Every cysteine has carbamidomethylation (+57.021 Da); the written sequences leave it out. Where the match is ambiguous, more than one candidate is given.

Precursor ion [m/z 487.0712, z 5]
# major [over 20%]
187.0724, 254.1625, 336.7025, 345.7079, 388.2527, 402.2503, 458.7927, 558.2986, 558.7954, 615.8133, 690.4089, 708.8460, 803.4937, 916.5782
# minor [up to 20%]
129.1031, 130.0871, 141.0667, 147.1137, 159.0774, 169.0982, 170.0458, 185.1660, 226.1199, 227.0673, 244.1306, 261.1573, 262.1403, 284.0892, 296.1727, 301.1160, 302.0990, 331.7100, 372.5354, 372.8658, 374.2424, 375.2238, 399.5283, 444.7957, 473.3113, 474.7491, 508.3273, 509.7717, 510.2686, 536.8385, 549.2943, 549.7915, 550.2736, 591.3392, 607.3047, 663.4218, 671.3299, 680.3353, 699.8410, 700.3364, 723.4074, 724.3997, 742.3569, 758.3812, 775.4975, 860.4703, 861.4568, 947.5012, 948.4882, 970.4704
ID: RPHLSVILVGEN[+0.9840]PASHSYVLNK - 98%
Modified residues: deamidation on N12 | Chemical formula: C109H175N31O32 | Theoretical neutral mass: 2430.3019 Da | Share of listed intensity explained: 85% | From protein: Bifunctional methylenetetrahydrofolate dehydrogenase/cyclohydrolase, mitochondrial (MTHFD2, P13995) | Protein positions: 67-88 | Residues whose order the peaks leave open: R1-P2, H3-S5, S17-Y18
Peak labels: 129.1031 y1-H2O, 130.0871 y1-NH3, 141.0667 AS-H2O internal, 147.1137 y1, 159.0774 AS internal, 169.0982 PA internal, 187.0724 GE internal, 244.1306 y2-NH3, 254.1625 b2, 261.1573 y2, 284.0892 GEN[+0.9840]-H2O internal, 296.1727 b5^2, 302.0990 GEN[+0.9840] internal, 336.7025 b6-H2O^2, 345.7079 b6^2, 372.5354 y10^3, 374.2424 y3, 402.2503 b7^2, 458.7927 b8^2, 473.3113 y4, 508.3273 b9^2, 509.7717 y9^2, 536.8385 b10^2, 549.2943 y10-H2O^2, 549.7915 y10-NH3^2, 558.2986 y10^2, 558.7954 y10^2 M+1, 591.3392 b5, 607.3047 y11-NH3^2, 615.8133 y11^2, 671.3299 y12-H2O^2, 680.3353 y12^2, 690.4089 b6, 699.8410 y13-H2O^2, 700.3364 y13-NH3^2, 708.8460 y13^2, 723.4074 y6, 724.3997 b20^3, 758.3812 y14^2, 775.4975 a7, 803.4937 b7, 860.4703 y7, 916.5782 b8, 947.5012 y8

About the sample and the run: The sample originates from Homo sapiens. Protease: trypsin. Fragmentation | HCD.